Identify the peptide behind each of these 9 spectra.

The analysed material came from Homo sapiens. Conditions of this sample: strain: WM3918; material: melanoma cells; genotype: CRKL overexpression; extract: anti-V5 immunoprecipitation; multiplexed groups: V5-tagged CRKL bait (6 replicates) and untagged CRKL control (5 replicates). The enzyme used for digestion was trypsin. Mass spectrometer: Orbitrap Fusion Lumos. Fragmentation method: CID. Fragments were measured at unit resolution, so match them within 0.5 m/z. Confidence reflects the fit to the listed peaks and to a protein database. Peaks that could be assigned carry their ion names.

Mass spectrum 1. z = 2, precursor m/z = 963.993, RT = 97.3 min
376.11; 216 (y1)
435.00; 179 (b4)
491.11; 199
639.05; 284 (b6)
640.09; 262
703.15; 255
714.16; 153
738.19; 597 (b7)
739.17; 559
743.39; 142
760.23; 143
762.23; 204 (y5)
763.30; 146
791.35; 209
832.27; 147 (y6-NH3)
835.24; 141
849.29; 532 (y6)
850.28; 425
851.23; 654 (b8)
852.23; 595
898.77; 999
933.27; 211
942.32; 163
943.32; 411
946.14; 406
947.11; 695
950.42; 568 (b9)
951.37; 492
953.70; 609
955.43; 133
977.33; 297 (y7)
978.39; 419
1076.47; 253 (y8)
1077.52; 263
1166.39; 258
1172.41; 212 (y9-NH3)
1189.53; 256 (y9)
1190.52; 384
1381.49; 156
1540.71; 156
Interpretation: (ac)-GDYGFGVLVQSNTGNK(tmt)
Conf.: 99%
Formula: C82[13C]4H132N21[15N]O28
Explained intensity: 33%
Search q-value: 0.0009
Protein's organism: Homo sapiens

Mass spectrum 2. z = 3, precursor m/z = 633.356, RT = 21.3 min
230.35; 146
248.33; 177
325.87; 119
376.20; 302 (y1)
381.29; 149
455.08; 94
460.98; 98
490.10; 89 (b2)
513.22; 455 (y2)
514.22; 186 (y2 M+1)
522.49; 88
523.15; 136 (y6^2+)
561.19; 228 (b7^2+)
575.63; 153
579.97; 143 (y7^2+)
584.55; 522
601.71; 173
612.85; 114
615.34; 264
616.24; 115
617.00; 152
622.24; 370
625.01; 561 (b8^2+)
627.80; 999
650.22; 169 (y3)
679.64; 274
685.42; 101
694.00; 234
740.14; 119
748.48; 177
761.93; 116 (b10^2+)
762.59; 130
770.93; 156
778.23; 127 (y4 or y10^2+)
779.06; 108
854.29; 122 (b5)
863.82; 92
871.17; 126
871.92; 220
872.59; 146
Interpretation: (tmt)-LFIHNHEQHHK(tmt)
Conf.: 99%
Formula: C81[13C]8H134N24[15N]2O20
Explained intensity: 32%
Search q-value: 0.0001
Protein's organism: Homo sapiens

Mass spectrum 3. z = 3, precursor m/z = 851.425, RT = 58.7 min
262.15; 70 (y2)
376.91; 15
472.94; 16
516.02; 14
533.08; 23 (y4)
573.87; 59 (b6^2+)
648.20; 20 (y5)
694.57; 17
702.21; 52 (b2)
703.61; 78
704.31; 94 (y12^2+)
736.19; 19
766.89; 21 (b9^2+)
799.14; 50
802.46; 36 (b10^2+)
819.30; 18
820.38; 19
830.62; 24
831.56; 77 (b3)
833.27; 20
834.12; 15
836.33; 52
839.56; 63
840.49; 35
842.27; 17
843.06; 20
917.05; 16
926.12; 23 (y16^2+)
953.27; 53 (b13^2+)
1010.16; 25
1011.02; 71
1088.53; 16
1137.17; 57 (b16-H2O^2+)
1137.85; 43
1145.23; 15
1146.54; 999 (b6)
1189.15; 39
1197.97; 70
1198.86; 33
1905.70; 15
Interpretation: (tmt)-K(tmt)DELSDWSLAGEDDRDSR
Conf.: 99%
Formula: C101[13C]8H172N28[15N]2O40
Explained intensity: 65%
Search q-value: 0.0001
Protein's organism: Homo sapiens

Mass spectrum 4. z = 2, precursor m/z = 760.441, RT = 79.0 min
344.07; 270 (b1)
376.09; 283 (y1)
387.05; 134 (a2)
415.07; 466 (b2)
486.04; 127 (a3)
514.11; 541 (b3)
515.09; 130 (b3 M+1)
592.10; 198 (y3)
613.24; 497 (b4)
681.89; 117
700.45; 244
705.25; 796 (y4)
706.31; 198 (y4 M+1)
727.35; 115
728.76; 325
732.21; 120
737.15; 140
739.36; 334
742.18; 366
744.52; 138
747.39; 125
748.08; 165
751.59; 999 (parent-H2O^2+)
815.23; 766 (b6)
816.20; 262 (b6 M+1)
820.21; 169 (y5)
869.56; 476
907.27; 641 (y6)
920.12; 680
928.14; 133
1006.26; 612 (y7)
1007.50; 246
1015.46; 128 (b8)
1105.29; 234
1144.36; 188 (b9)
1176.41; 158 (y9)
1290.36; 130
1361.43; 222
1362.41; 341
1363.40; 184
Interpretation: (tmt)-NAVVSDLSEK(tmt)
Conf.: 99%
Formula: C60[13C]8H116N14[15N]2O22
Explained intensity: 61%
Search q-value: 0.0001
Protein's organism: Homo sapiens

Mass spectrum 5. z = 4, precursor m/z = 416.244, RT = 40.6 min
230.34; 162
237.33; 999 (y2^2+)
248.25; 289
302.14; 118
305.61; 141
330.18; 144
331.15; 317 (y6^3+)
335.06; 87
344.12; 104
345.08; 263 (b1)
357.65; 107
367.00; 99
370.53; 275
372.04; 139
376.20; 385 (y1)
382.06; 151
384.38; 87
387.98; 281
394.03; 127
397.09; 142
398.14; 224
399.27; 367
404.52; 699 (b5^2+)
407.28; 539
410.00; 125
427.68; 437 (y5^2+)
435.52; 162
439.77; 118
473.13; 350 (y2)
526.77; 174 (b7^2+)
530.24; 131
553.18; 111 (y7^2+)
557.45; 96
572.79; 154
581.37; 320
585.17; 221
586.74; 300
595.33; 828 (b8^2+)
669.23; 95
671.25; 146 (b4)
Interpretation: (tmt)-DVLNHPFHPK(tmt)
Conf.: 99%
Formula: C72[13C]8H122N18[15N]2O18
Explained intensity: 47%
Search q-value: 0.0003
Protein's organism: Homo sapiens

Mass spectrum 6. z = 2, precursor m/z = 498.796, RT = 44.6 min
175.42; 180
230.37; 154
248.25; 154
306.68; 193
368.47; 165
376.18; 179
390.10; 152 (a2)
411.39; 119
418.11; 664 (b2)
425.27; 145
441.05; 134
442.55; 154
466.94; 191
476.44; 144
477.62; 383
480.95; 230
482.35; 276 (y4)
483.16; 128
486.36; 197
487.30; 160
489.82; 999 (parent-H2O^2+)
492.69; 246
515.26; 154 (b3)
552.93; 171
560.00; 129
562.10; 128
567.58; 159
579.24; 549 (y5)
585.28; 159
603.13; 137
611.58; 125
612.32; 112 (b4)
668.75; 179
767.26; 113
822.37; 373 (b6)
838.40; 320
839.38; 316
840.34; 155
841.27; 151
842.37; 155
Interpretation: (tmt)-GMPPPLR
Conf.: 90%
Formula: C42[13C]4H78N11[15N]O10S
Explained intensity: 37%
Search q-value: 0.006
Protein's organism: Homo sapiens

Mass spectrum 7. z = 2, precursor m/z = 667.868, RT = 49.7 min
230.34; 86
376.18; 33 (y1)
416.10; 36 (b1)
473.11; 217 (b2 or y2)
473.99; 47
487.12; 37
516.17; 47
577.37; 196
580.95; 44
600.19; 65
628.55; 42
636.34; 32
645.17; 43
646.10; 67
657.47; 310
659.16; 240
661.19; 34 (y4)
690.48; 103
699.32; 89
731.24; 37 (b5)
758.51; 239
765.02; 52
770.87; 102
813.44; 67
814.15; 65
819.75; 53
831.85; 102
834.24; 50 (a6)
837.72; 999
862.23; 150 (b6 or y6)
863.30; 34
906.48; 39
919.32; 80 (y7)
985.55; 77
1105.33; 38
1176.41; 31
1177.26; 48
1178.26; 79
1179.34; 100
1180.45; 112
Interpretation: (tmt)-WGSNGMPK(tmt)
Conf.: 98%
Formula: C54[13C]8H97N13[15N]2O15S
Explained intensity: 15%
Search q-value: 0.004
Protein's organism: Homo sapiens

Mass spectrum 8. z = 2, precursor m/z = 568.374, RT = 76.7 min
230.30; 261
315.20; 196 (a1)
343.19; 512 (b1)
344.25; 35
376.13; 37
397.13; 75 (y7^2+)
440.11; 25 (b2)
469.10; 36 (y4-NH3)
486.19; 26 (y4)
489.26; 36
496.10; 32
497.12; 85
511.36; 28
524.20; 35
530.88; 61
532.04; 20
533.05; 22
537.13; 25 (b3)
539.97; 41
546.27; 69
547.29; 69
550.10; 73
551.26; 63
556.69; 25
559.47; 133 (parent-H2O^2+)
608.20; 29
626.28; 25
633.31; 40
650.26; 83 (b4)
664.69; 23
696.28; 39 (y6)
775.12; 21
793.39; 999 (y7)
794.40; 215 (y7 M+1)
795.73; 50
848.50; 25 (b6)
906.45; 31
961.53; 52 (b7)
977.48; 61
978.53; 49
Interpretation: (tmt)-LPPLPTIR
Conf.: 98%
Formula: C51[13C]4H95N12[15N]O12
Explained intensity: 65%
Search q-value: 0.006
Protein's organism: Homo sapiens

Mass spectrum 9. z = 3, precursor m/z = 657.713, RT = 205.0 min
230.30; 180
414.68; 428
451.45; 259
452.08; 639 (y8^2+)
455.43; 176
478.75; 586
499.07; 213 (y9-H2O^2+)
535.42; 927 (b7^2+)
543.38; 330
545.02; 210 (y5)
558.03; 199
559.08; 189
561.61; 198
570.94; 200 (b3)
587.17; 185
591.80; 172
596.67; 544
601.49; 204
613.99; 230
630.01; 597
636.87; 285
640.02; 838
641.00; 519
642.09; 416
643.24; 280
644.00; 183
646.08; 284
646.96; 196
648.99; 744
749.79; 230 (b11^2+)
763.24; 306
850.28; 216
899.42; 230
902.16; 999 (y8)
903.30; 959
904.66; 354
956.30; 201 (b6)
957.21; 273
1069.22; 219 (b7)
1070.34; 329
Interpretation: (tmt)-DLIAWQIPFLAEGIR
Conf.: 90%
Formula: C91[13C]4H148N21[15N]O23
Explained intensity: 26%
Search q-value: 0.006
Protein's organism: Homo sapiens